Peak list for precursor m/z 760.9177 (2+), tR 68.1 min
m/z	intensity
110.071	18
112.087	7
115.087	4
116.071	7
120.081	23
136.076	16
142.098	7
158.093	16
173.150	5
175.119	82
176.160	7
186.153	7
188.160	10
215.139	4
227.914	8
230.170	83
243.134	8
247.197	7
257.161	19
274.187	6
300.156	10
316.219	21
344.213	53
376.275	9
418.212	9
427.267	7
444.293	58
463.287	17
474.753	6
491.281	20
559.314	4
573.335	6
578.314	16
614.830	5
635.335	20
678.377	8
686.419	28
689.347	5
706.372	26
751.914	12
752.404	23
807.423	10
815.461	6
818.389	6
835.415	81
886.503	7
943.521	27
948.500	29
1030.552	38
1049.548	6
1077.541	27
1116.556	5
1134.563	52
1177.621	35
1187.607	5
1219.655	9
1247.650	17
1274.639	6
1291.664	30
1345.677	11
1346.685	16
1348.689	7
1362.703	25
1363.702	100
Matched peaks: y1 +R at 175.119 | y2 +V at 274.187 | y4 +GL at 444.293 | y5 +E at 573.335 | y6 +L at 686.419 | y7 +E at 815.461 | y8 +A at 886.503 | y9 +G at 943.521 | y10 +S at 1030.552 | y11 +F at 1177.621 | b1 +[+229.1629]-N at 344.213 | b2 +F at 491.281 | b3 +S at 578.314 | b4 +G at 635.335 | b5 +A at 706.372 | b6 +E at 835.415 | b7 +L at 948.500 | b8 +E at 1077.541 | b9 +G at 1134.563 | b10 +L at 1247.650 | y1-NH3 at 158.093 | y2-NH3 at 257.161 | y4-NH3 at 427.267 | b5-NH3 at 689.347 | b6-NH3 at 818.389 | b9-H2O at 1116.556 | a1 at 316.219 | a2 at 463.287 | a5 at 678.377 | a6 at 807.423 | a8 at 1049.548 | a10 at 1219.655 | precursor-H2O 2+ at 751.914 | precursor-NH3 2+ at 752.404 | int EL-CO at 215.139 | int EL at 243.134 | int LEG at 300.156 | immonium R-NH3 at 112.087 | immonium F at 120.081 | intact tag at 230.170
Ranking:
  [+229.1629]-NFSGAELEGLVR (prob. 99%)
Modifications: a TMT 6/10/11-plex tag on the N-terminus
Elemental formula: C64[13C]4H110N17[15N]O21
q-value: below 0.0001
Protein match: Vesicle-fusing ATPase (NSF, P46459)
Protein positions: 435-446
Species: Homo sapiens
Order taken from the database: none

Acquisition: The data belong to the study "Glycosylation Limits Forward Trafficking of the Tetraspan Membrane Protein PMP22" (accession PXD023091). Organism of origin: Homo sapiens. Sample conditions: strain: HEK293; material: cell lysate; treatment: anti-myc co-immunoprecipitation (PMP22 bait); extract: anti-myc immunoprecipitate; method: TMT 6-plex, MudPIT LC-MS/MS. The protein sample was treated with trypsin for digestion. The fragmentation method was HCD.